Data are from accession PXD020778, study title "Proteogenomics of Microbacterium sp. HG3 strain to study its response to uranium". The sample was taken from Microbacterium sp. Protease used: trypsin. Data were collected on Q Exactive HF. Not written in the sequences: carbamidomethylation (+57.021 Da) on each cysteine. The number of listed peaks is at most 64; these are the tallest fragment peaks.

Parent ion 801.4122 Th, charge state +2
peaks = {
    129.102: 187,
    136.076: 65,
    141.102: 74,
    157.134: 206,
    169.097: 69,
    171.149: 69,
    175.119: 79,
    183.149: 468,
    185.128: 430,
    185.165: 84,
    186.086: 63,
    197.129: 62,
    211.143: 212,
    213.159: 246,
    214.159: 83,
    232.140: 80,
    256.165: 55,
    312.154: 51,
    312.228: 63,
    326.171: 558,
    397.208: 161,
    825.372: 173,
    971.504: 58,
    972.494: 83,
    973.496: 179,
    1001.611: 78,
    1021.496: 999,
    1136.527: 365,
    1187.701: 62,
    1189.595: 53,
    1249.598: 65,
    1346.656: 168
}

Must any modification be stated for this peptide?
No reportable modification.

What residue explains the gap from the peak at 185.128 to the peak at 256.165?
They sit 71.037 apart, and that matches alanine (A) (residue mass 71.037).

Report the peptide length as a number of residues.
It contains 15 residues.

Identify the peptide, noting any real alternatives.
IAAPIDPVYETAEGR
Probability: 99%

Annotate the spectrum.
175.119 -> y_1, 232.140 -> y_2, 825.372 -> y_7, 1021.496 -> y_9, 1136.527 -> y_10, 1249.598 -> y_11, 1346.656 -> y_12, 185.128 -> b_2, 256.165 -> b_3, 157.134 -> a_2, 141.102 -> internal AP-CO, 169.097 -> internal AP, 183.149 -> internal PI-CO, 197.129 -> internal PV, 211.143 -> internal PI, 312.154 -> internal DPV, 326.171 -> internal PID, 397.208 -> internal APID, 136.076 -> imm(Y)

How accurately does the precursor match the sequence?
The calculated m/z equals 801.4121; accordingly, the error equals +0.1 ppm.

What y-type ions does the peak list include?
y1, y2, y7, y9, y10, y11 and y12.